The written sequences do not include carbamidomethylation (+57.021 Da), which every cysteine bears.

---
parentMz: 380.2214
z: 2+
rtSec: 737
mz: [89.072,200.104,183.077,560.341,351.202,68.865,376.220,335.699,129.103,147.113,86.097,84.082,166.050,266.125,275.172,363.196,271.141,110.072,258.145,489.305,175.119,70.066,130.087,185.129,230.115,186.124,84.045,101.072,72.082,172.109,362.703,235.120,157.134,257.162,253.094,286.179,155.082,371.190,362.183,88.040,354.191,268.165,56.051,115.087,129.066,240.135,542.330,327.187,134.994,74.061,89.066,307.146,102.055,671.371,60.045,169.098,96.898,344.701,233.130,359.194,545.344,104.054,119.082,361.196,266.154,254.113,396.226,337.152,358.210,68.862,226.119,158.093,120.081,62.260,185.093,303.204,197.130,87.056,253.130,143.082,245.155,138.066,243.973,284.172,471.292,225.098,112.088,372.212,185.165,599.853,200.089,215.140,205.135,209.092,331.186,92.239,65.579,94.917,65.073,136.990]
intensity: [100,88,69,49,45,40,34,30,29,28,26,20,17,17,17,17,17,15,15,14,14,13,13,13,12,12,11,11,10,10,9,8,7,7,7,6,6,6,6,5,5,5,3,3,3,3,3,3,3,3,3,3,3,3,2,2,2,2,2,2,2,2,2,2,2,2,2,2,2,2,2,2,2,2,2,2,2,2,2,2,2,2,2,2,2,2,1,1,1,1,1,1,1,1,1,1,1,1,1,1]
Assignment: AQALTQK (confident, 99%)
Modified residues: none; Precursor error: -0.5 ppm; Matched intensity: 56%; Bond coverage: 6 of 6; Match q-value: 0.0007; Taxon: Mus musculus; Residues whose order the peaks leave open: none
Annotation: b2 (200.104), b2-NH3 (183.077), y5 (560.341), y3 (376.220), y6-H2O^2+ (335.699), y1-H2O (129.103), y1 (147.113), imm L/I (86.097), imm K-NH3 (84.082), y2 (275.172), b3 (271.141), y2-NH3 (258.145), y4 (489.305), y1-NH3 (130.087), int. AL (185.129), int. TQ (230.115), imm Q-NH3 (84.045), imm Q (101.072), a2 (172.109), int. AL-CO (157.134), y2-H2O (257.162), int. ALT (286.179), int. ALT-H2O (268.165), y5-H2O (542.330), imm T (74.061), y6-NH3 (671.371), y6^2+ (344.701), y3-NH3 (359.194), b3-NH3 (254.113), y3-H2O (358.210), int. LT-H2O (197.130), b3-H2O (253.130), y4^2+ (245.155), y4-H2O (471.292), int. LT (215.140)

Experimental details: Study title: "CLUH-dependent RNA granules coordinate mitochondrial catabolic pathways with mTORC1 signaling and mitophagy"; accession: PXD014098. The sample derives from Mus musculus. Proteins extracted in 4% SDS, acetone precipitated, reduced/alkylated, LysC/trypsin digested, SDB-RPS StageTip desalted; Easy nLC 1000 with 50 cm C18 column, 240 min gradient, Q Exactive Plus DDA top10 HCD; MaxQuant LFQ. Enzyme: trypsin. Fragmented using HCD.